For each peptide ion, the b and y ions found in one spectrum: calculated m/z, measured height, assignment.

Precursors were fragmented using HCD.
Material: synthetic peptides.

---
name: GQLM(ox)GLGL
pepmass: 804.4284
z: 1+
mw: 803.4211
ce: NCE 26
mz_array: [186.087,299.171,446.207,503.228,506.264,616.312,619.348,673.334]
intensity_array: [110,390,490,450,529,999,430,220]
label: ["b(2)","b(3)","b(4)","b(5)","y(5)","b(6)","y(6)","b(7)"]

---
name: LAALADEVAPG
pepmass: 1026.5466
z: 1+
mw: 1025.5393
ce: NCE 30
mz_array: [173.092,185.128,244.129,256.166,369.250,440.287,472.240,555.314,684.356,783.425,854.462]
intensity_array: [250,330,90,999,410,390,60,310,619,390,90]
label: ["y(2)","b(2)","y(3)","b(3)","b(4)","b(5)","y(5)","b(6)","b(7)","b(8)","b(9)"]

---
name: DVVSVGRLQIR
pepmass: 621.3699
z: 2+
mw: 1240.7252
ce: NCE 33
mz_array: [175.119,215.103,288.203,314.171,401.203,416.262,421.272,464.788,514.322,529.346,563.856,713.394,742.468,928.569,954.537,1067.621]
intensity_array: [430,350,50,100,60,30,20,80,70,60,999,40,40,60,110,160]
label: ["y(1)","b(2)","y(2)","b(3)","b(4)","y(3)","y(7)(2+)","y(8)(2+)","y(9)(2+)","y(4)","y(10)(2+)","b(7)","y(6)","y(8)","b(9)","b(10)"]

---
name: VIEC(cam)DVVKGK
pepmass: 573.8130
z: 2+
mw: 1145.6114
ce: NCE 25
mz_array: [204.134,213.160,332.229,342.202,431.298,467.737,524.279,530.366,617.260,645.393,716.328,805.424,815.397,934.466,1047.550]
intensity_array: [166,541,125,83,83,500,458,83,83,83,83,291,83,999,42]
label: ["y(2)","b(2)","y(3)","b(3)","y(4)","y(8)(2+)","y(9)(2+)","y(5)","b(5)","y(6)","b(6)","y(7)","b(7)","y(8)","y(9)"]

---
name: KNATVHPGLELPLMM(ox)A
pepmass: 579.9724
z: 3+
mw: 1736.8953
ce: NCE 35
mz_array: [237.090,314.182,326.182,368.131,403.219,459.761,524.283,578.268,580.825,629.351,651.357,685.893,748.410,751.413,805.432,918.516,1047.558,1160.642]
intensity_array: [769,20,30,190,60,80,460,40,999,500,230,719,30,130,20,30,40,90]
label: ["y(2)","b(3)","b(6)(2+)","y(3)","b(8)(2+)","b(9)(2+)","b(10)(2+)","y(5)","b(11)(2+)","b(12)(2+)","b(6)","b(13)(2+)","b(7)","b(14)(2+)","b(8)","b(9)","b(10)","b(11)"]

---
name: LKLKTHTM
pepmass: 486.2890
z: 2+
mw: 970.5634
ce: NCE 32
mz_array: [150.058,242.186,251.106,355.270,361.240,365.699,388.165,411.763,429.747,483.365,489.213,584.413,617.308,721.472,730.392,822.520,858.487]
intensity_array: [140,410,340,150,40,30,290,130,430,30,270,20,420,120,999,20,150]
label: ["y(1)","b(2)","y(2)","b(3)","b(6)(2+)","y(6)(2+)","y(3)","b(7)(2+)","y(7)(2+)","b(4)","y(4)","b(5)","y(5)","b(6)","y(6)","b(7)","y(7)"]

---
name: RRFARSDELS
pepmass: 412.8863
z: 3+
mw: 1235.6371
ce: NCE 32
mz_array: [106.050,157.108,219.134,344.212,387.728,445.241,509.762,566.305,924.442]
intensity_array: [551,103,69,103,69,999,448,138,34]
label: ["y(1)","b(2)(2+)","y(2)","b(5)(2+)","b(6)(2+)","b(7)(2+)","b(8)(2+)","b(9)(2+)","y(8)"]

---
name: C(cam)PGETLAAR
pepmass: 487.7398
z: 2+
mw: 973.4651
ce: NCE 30
mz_array: [175.119,246.156,258.091,315.112,317.193,407.725,430.277,444.155,531.325,660.367,717.389,814.442]
intensity_array: [130,80,110,130,220,859,230,80,619,250,999,340]
label: ["y(1)","y(2)","b(2)","b(3)","y(3)","y(8)(2+)","y(4)","b(4)","y(5)","y(6)","y(7)","y(8)"]

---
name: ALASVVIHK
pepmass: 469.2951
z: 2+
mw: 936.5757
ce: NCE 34
mz_array: [147.113,185.128,256.166,284.172,341.716,343.198,377.235,397.256,433.777,496.324,541.334,595.393,682.425,753.462,866.546]
intensity_array: [110,999,120,999,70,30,110,380,50,310,10,190,500,899,30]
label: ["y(1)","b(2)","b(3)","y(2)","y(6)(2+)","b(4)","y(7)(2+)","y(3)","y(8)(2+)","y(4)","b(6)","y(5)","y(6)","y(7)","y(8)"]

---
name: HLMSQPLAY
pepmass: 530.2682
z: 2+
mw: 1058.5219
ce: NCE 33
mz_array: [182.081,251.150,253.118,299.144,347.671,382.191,463.255,469.223,597.281,694.334,807.418,878.455]
intensity_array: [320,120,150,70,120,70,30,40,999,30,90,40]
label: ["y(1)","b(2)","y(2)","b(5)(2+)","b(6)(2+)","b(3)","y(4)","b(4)","b(5)","b(6)","b(7)","b(8)"]

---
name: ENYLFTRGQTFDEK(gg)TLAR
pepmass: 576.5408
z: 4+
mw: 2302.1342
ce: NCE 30
mz_array: [175.119,244.093,246.156,351.716,359.240,407.156,416.238,460.288,473.751,546.285,547.285,595.308,597.809,633.002,687.357,702.426,725.371,768.400,818.924,831.468,892.458,946.495,949.000,1093.564]
intensity_array: [210,270,230,180,360,100,100,999,150,300,90,909,60,340,160,280,50,50,230,240,709,430,180,50]
label: ["y(1)","b(2)","y(2)","y(5)(2+)","y(3)","b(3)","y(6)(2+)","y(4)","y(7)(2+)","y(13)(3+)","y(8)(2+)","y(14)(3+)","y(9)(2+)","y(15)(3+)","y(16)(3+)","y(5)","y(17)(3+)","y(12)(2+)","y(13)(2+)","y(6)","y(14)(2+)","y(7)","y(15)(2+)","y(8)"]

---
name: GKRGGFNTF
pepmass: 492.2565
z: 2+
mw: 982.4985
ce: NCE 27
mz_array: [166.086,186.124,267.134,302.172,342.225,359.193,381.177,399.246,409.717,456.268,603.336,717.379,798.389,818.427]
intensity_array: [350,20,490,30,40,170,20,10,999,40,230,739,50,230]
label: ["y(1)","b(2)","y(2)","b(6)(2+)","b(3)","b(7)(2+)","y(3)","b(4)","b(8)(2+)","b(5)","b(6)","b(7)","y(7)","b(8)"]

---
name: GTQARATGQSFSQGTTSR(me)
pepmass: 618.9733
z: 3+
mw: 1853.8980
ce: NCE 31
mz_array: [159.076,189.135,276.167,287.135,332.175,358.172,375.691,377.214,436.223,449.225,478.262,479.739,514.273,535.283,553.273,585.310,596.789,663.342,686.358,689.329,743.379,749.374,750.374,784.892,848.922,871.438,897.442,958.470,984.474,1105.538,1192.571]
intensity_array: [70,60,70,40,30,50,40,110,30,10,180,130,70,999,40,80,60,430,150,10,140,40,939,140,130,300,220,390,170,150,70]
label: ["b(2)","y(1)","y(2)","b(3)","y(6)(2+)","b(4)","y(7)(2+)","y(3)","b(9)(2+)","y(8)(2+)","y(4)","b(10)(2+)","b(5)","y(5)","b(11)(2+)","b(6)","b(12)(2+)","y(6)","b(7)","b(14)(2+)","b(8)","y(14)(2+)","y(7)","y(15)(2+)","y(16)(2+)","b(9)","y(8)","b(10)","y(9)","b(11)","b(12)"]

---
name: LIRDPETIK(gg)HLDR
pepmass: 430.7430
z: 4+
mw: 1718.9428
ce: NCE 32
mz_array: [175.119,227.175,249.655,270.648,290.146,298.182,362.703,383.277,391.717,403.230,408.223,413.227,448.259,498.303,498.599,498.783,536.294,540.289,563.304,595.356,611.831,724.399,747.395,782.427,825.446,895.511,996.559]
intensity_array: [330,40,260,240,200,60,40,80,390,450,190,30,180,839,250,350,410,999,100,110,110,100,50,519,110,70,50]
label: ["y(1)","b(2)","b(4)(2+)","y(4)(2+)","y(2)","b(5)(2+)","b(6)(2+)","b(3)","y(5)(2+)","y(3)","y(9)(3+)","b(7)(2+)","y(6)(2+)","b(4)","y(11)(3+)","y(7)(2+)","y(12)(3+)","y(4)","y(8)(2+)","b(5)","y(9)(2+)","b(6)","y(11)(2+)","y(5)","b(7)","y(6)","y(7)"]